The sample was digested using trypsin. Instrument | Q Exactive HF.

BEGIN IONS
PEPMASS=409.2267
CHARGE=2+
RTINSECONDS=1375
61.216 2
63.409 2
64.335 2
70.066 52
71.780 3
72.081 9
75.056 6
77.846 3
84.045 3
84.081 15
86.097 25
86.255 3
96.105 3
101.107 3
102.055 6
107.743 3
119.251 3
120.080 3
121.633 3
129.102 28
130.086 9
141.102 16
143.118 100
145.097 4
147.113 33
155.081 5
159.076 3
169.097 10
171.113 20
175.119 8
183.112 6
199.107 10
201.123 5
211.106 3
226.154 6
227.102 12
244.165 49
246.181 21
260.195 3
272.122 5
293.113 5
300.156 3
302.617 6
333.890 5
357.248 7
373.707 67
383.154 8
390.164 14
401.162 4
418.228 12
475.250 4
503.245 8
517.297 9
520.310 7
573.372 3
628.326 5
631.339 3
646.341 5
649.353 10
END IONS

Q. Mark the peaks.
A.
y1 +K: 147.113
y2 +P: 244.165
y3 +L: 357.248
y4 +Y: 520.310
y5 +E: 649.353
y6++ +P: 373.707
b2 +AP: 169.097
y1-H2O: 129.102
y1-NH3: 130.086
y2-H2O: 226.154
y5-H2O: 631.339
a2: 141.102
internal-PE-CO: 199.107
internal-PE: 227.102
internal-EY: 293.113
internal-PEY: 390.164
Imm-P: 70.066
Imm-E-H2O: 84.045
Imm-K-NH3: 84.081
Imm-L/I: 86.097
Imm-K: 101.107
Imm-E: 102.055

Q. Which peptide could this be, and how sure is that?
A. APEYLPK
Estimated probability: 99%

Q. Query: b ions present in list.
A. b2.

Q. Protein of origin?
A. Glutamate decarboxylase (ASPBRDRAFT_46120, A0A1L9UAY6), residues 307 to 313.

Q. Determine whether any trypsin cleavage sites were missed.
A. Count: 0.

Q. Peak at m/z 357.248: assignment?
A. m/z 357.248 is due to y3, that is, the last 3 residues (LPK), charge 1+.